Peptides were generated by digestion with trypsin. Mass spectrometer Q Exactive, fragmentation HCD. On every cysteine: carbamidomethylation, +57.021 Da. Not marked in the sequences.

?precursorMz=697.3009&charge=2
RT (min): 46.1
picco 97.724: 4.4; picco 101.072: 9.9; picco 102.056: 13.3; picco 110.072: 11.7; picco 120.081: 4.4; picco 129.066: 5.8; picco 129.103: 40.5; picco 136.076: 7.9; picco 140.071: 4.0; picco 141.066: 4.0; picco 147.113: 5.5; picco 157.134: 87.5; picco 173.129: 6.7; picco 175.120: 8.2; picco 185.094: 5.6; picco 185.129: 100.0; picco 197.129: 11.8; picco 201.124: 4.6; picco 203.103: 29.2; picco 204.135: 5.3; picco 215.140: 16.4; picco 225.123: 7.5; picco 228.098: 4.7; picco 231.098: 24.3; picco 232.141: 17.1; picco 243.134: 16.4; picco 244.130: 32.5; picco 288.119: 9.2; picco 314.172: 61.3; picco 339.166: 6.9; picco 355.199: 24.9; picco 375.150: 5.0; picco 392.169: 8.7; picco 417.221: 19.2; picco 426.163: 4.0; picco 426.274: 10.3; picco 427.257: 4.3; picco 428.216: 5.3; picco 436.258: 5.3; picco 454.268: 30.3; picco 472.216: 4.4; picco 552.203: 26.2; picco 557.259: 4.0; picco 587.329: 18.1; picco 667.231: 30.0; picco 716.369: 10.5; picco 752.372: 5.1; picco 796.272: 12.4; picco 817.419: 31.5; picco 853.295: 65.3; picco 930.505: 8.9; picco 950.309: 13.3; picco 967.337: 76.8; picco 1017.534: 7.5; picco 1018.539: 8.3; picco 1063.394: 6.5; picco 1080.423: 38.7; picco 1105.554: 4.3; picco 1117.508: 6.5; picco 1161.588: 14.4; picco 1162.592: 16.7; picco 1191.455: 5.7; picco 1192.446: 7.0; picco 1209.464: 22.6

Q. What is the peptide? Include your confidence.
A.
* ALELNGEDCCGR, 99%

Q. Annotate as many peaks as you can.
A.
102.056  imm. E
157.134  a2
175.120  y1
185.129  b2
215.140  internal-LE-CO
225.123  internal-LE-H2O
232.141  y2
243.134  internal-LE
314.172  b3
375.150  y3-NH3
392.169  y3
427.257  b4
552.203  y4
667.231  y5
796.272  y6
853.295  y7
950.309  y8-NH3
967.337  y8
1063.394  y9-NH3
1080.423  y9
1191.455  y10-H2O
1192.446  y10-NH3
1209.464  y10

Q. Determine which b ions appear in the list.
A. b2, b3 and b4.

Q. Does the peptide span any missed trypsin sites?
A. Count: 0.

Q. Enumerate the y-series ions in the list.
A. y1, y2, y3, y4, y5, y6, y7, y8, y9 and y10.

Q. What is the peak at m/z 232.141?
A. m/z 232.141 is y2: the last 2 residues (GR), charge 1+.